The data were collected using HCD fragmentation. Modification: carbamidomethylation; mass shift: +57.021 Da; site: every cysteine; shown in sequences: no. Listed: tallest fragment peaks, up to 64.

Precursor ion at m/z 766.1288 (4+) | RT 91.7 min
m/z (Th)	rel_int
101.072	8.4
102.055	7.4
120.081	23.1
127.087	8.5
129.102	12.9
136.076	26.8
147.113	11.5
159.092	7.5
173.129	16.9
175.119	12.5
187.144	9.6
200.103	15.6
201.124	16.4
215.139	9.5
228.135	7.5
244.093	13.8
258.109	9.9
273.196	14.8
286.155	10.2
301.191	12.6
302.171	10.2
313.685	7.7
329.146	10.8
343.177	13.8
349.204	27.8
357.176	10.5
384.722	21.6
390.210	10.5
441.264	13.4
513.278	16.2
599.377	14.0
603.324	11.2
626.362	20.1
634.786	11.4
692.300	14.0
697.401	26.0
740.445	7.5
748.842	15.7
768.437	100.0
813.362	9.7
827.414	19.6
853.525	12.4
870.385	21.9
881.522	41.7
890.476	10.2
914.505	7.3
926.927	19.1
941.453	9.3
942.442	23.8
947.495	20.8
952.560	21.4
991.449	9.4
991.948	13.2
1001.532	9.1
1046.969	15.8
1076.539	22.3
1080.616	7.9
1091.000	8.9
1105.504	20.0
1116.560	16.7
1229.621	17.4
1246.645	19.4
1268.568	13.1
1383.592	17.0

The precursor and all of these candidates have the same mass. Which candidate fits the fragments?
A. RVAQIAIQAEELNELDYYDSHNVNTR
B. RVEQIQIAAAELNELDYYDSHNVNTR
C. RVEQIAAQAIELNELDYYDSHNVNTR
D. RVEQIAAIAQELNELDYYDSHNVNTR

Candidate D, RVEQIAAIAQELNELDYYDSHNVNTR. The b and y ions that match come to 16 for A, 19 for B, 23 for C and 27 for D.

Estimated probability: 0.99
Matched peaks: 101.072 -> immonium Q, 102.055 -> immonium E, 136.076 -> immonium Y, 175.119 -> y1, 200.103 -> internal AQ, 228.135 -> internal LN, 244.093 -> internal NE, 258.109 -> internal EQ, 313.685 -> b5^2+, 329.146 -> internal AQE, 349.204 -> b6^2+, 357.176 -> internal VEQ, 384.722 -> b7^2+, 390.210 -> y3, 441.264 -> b8^2+, 513.278 -> b4, 603.324 -> y5, 626.362 -> b5, 634.786 -> y10^2+, 692.300 -> y11^2+, 697.401 -> b6, 740.445 -> a7, 748.842 -> y12^2+, 768.437 -> b7, 813.362 -> y13^2+, 827.414 -> y7, 853.525 -> a8, 870.385 -> y14^2+, 881.522 -> b8, 926.927 -> y15^2+, 942.442 -> y8, 952.560 -> b9, 991.449 -> y16^2+, 991.948 -> y16^2+ isotope, 1046.969 -> y17-NH3^2+, 1080.616 -> b10, 1091.000 -> y18^2+, 1105.504 -> y9, 1268.568 -> y10, 1383.592 -> y11